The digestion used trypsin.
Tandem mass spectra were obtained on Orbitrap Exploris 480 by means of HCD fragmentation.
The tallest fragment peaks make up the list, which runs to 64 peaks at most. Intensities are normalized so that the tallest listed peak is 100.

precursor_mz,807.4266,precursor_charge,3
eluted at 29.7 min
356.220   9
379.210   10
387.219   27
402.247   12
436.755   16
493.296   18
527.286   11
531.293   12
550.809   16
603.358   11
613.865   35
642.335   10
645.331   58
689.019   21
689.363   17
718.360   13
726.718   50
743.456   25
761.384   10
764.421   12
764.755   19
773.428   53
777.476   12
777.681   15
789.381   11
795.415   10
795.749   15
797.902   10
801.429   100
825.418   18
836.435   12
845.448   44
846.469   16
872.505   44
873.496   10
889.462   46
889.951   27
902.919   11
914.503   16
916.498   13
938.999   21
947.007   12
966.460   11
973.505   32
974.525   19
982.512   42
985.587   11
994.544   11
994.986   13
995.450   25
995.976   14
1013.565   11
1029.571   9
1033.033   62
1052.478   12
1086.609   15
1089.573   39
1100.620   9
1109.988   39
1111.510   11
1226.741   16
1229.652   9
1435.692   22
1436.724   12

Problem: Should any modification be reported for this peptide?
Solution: No modification to report.

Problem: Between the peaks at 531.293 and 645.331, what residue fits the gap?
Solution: The gap is 114.038, which matches asparagine (N), residue mass 114.043.

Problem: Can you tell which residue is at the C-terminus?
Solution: The residue is arginine (R).

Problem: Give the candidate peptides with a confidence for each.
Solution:
1) ELLTSVKQEYEDIVKNEVQR, 0.99

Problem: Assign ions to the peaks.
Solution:
  402.247 y3
  531.293 y4
  645.331 y5
  773.428 y6
  387.219 y6++
  872.505 y7
  436.755 y7++
  985.587 y8
  493.296 y8++
  1100.620 y9
  550.809 y9++
  1229.652 y10
  761.384 y12++
  825.418 y13++
  889.462 y14++
  938.999 y15++
  982.512 y16++
  1033.033 y17++
  1089.573 y18++
  726.718 y18+++
  764.421 y19+++
  356.220 b3
  1435.692 b12
  718.360 b12++
  973.505 y16-H2O++
  801.429 precursor-H2O+++
  764.755 y19+++ isotope